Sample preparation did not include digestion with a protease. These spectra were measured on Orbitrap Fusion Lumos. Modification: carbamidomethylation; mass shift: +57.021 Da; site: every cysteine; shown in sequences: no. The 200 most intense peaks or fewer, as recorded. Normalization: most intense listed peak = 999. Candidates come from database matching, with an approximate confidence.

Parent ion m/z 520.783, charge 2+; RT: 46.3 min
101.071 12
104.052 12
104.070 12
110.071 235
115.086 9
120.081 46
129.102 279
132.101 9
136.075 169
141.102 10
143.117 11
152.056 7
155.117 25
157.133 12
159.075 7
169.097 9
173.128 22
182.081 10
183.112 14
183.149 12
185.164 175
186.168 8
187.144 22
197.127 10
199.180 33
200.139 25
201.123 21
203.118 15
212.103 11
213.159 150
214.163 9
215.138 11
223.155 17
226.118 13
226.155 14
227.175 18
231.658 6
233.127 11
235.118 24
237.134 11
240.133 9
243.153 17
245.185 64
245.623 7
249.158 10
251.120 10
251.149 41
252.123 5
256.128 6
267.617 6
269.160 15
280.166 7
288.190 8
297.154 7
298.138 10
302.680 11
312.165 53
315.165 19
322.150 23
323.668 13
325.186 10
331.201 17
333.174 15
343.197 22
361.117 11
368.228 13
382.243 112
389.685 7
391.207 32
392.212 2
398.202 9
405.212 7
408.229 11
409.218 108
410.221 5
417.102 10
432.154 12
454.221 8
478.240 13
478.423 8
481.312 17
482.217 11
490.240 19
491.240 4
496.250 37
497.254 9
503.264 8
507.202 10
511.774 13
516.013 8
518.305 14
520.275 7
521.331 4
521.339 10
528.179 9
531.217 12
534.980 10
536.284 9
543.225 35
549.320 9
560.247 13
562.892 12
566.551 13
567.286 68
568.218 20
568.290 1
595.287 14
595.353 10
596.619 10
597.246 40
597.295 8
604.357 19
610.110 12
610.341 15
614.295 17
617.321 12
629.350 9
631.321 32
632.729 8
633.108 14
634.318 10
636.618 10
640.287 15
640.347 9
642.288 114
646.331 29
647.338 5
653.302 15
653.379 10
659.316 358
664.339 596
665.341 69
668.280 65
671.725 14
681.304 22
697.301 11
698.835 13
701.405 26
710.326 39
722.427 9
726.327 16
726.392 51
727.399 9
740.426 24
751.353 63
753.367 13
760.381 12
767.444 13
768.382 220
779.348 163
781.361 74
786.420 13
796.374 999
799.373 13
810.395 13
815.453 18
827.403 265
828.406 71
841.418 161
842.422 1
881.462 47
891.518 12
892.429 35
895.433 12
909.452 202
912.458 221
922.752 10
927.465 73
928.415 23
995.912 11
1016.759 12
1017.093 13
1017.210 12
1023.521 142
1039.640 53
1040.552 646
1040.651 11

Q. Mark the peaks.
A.
  132.101 y1 +L
  245.185 y2 +L
  382.243 y3 +H
  481.312 y4 +V
  595.353 y5 +N
  726.392 y6 +M
  841.418 y7 +D
  912.458 y8 +A
  200.139 b2 +KA
  315.165 b3 +D
  560.247 b5 +MN
  659.316 b6 +V
  796.374 b7 +H
  909.452 b8 +L
  227.175 y2-H2O
  895.433 y8-NH3
  183.112 b2-NH3
  297.154 b3-H2O
  298.138 b3-NH3
  543.225 b5-NH3
  642.288 b6-NH3
  779.348 b7-NH3
  389.685 b7-H2O²⁺
  892.429 b8-NH3
  631.321 a6
  768.382 a7
  881.462 a8
  511.774 prec-H2O²⁺
  1040.552 prec
  361.117 int. DMN
  432.154 int. ADMN
  482.217 int. MNVH
  104.052 imm. M
  110.071 imm. H
  727.399 y6 isotope
  842.422 y7 isotope

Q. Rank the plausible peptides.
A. KADMNVHLL
Conf.: firm